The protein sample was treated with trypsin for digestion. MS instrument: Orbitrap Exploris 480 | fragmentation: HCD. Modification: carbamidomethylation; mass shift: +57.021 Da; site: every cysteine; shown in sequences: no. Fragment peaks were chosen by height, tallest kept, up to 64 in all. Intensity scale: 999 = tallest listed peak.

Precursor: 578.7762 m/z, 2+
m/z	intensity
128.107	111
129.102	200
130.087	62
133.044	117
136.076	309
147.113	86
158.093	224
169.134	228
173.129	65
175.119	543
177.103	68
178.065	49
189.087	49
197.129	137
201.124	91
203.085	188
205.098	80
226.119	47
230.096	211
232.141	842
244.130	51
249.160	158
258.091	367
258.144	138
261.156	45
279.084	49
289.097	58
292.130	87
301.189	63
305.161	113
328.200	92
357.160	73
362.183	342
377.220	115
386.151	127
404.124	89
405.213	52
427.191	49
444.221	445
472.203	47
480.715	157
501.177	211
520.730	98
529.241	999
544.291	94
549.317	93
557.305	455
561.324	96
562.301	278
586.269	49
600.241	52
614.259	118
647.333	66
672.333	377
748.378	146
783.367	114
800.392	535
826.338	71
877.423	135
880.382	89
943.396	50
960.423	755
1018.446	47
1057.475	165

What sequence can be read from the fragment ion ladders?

The neutral mass is 1155.538 Da for the 2+ precursor at m/z 578.7762.

y series from the C-terminal end, starting value H2O + H+ (19.018):
y1 175.119: +156.101 = R
y2 232.141: +57.022 = G
y4 444.221: +212.080 = maybe D + P; order not shown
y5 557.305: +113.084 = L/I
y6 672.333: +115.028 = D
y7 800.392: +128.059 = Q
y8 960.423: +160.031 = C(+57.02)
y9 1057.475: +97.052 = P
Gap from the last y ion to MH+: 99.07 = V

Beginning at a proton (1.007), read the b ions from the N-terminus:
b2 197.129: +196.122 = maybe P + V; order not shown
b3 357.160: +160.031 = C(+57.02)
b5 600.241: +243.081 = maybe D + Q, or E + N, or G + W; order not shown

Reading, N- to C-terminus: VPCQDL<212.080>GR (unresolved stretches are given as masses). L stands for leucine or isoleucine, which have the same mass.

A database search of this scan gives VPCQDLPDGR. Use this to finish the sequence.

PD accounts for the 212.080 gap (calc. 212.080).
Peptide mass: 1155.534 Da (calculated).

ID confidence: firm
Peak labels: 529.241 (y9²⁺); 232.141 (y2); 960.423 (y8); 175.119 (y1); 800.392 (y7); 557.305 (y5); 444.221 (y4); 672.333 (y6); 258.091 (internal PC); 169.134 (a2); 158.093 (y1-NH3); 230.096 (internal PC-CO); 501.177 (internal PCQD); 1057.475 (y9); 480.715 (y8²⁺); 197.129 (b2); 386.151 (internal PCQ); 614.259 (internal PCQDL); 133.044 (immonium C(cam)); 783.367 (y7-NH3); 520.730 (y9-NH3²⁺); 404.124 (internal CQD); 357.160 (b3); 289.097 (internal CQ); 600.241 (b5); 943.396 (y8-NH3); 427.191 (y4-NH3); 472.203 (y8-NH3²⁺)